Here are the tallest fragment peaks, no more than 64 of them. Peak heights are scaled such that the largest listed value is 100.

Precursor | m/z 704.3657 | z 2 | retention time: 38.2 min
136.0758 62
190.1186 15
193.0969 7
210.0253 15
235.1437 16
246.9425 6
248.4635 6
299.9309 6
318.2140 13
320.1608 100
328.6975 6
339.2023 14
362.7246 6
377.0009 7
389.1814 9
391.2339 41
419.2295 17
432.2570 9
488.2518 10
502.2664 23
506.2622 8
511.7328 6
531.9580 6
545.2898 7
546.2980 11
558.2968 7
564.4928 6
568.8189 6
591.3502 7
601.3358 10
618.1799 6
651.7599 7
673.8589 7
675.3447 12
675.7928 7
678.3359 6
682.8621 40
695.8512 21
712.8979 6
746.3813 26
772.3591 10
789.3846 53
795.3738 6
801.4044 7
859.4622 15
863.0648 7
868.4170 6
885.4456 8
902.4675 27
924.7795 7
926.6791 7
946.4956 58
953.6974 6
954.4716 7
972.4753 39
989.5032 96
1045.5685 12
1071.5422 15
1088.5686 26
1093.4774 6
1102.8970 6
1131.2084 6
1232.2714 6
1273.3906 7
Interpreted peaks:
y1 +K(carb) 190.1186
y2 +K 318.2140
y3 +N 432.2570
y4 +N 546.2980
y5 +E 675.3447
y6 +N 789.3846
y7 +I 902.4675
y8 +S 989.5032
y9 +V 1088.5686
b3 +VGY 320.1608
b4 +V 419.2295
b5 +S 506.2622
y6-17 772.3591
y7-17 885.4456
y8-17 972.4753
y9-17 1071.5422
b5-18 488.2518
b6-18 601.3358
a4 391.2339
precursor-17(2+) 695.8512
immonium Y 136.0758
Call: VGYVSINENNKK(carb), favoured; else VGYVSINENNK(carb)K, outside chance
The peaks do not settle the modification site.
Protein match: Reductive dehalogenase (CVH13_01062, A0A2J1DWK1) | Taxon: Dehalococcoides mccartyi | Precursor neutral mass: 1406.717 Da

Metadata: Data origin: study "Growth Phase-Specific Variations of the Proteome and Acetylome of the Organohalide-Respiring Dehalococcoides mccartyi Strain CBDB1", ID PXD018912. The sample derives from Dehalococcoides mccartyi CBDB1. Experimental condition: strain: CBDB1; material: cells; medium: carbonate-buffered synthetic medium with acetate, hydrogen and 1,2,3-trichlorobenzene. Protein digestion was performed with trypsin.